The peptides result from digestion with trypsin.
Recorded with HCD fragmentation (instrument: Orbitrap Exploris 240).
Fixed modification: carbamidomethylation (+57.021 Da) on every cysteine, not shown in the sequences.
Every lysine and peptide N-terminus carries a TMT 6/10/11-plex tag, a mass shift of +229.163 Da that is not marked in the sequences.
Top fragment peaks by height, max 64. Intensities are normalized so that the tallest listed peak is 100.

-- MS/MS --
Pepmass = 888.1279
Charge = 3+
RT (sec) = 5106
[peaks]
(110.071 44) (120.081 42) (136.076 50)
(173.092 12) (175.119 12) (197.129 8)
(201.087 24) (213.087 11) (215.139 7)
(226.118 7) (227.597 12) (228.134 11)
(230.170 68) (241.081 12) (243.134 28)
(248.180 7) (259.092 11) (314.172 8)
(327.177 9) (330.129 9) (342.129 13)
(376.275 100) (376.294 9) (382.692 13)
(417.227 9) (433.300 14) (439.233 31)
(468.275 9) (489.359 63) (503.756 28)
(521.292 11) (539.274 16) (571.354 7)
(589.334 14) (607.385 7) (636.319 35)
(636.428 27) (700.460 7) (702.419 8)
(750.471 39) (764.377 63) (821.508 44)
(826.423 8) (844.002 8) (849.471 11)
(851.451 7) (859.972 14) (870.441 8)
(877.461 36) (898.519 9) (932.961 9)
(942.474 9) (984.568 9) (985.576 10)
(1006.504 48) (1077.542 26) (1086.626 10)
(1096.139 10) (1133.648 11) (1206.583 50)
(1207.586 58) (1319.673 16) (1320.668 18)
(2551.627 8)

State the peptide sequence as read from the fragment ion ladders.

Neutral precursor mass: 2661.362 Da, from m/z 888.1279 at charge 3+.

y series, read from the C-terminus, beginning at water plus a proton (19.018):
y1 376.275: +357.257 = K(+229.16)
y2 489.359: +113.084 = L/I
y3 636.428: +147.069 = F
y4 750.471: +114.043 = N
y5 821.508: +71.037 = A
y6 984.568: +163.060 = Y
Taking the last y ion from MH+ leaves 1677.80 = a gap that this step does not resolve

From a start of one proton (1.007), the b ions read from the N-terminal end:
b2 521.292: +520.285 = a gap that fits Q + Y, after taking off the terminal +229.16 (order open)
b3 636.319: +115.027 = D
b4 764.377: +128.058 = Q
b5 877.461: +113.084 = L/I
b6 1006.504: +129.043 = E
b7 1077.542: +71.038 = A
b8 1206.583: +129.041 = E
b9 1319.673: +113.090 = L/I

The complement of y 984.568 lies 359.14 from b 1319.673: a gap that this step does not resolve

The steps fix <520.285>DQLEAEL<359.14>YANFLK, where a mass stands for residues that they leave open. L is written for L/I.

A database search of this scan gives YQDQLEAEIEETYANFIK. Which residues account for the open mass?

520.285 Da is (tmt)-YQ, whose residues add up to 520.285.
359.14 Da is EET, whose residues add up to 359.133.
Total: 2661.358 Da calculated, 2661.362 Da from the precursor.

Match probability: 0.99
Assignments:
376.275	y1
230.170	cleaved tag
489.359	y2
764.377	b4
1207.586	b8 isotope
1206.583	b8
136.076	immonium Y
1006.504	b6
821.508	y5
120.081	immonium F
750.471	y4
877.461	b5
636.319	b3
243.134	internal LE
636.428	y3
1077.542	b7
201.087	internal EA
1320.668	b9 isotope
1319.673	b9
241.081	internal EE-H2O
173.092	internal EA-CO
259.092	internal EE
521.292	b2
849.471	a5
985.576	y6 isotope
984.568	y6
330.129	internal EAE
314.172	internal LEA
215.139	internal LE-CO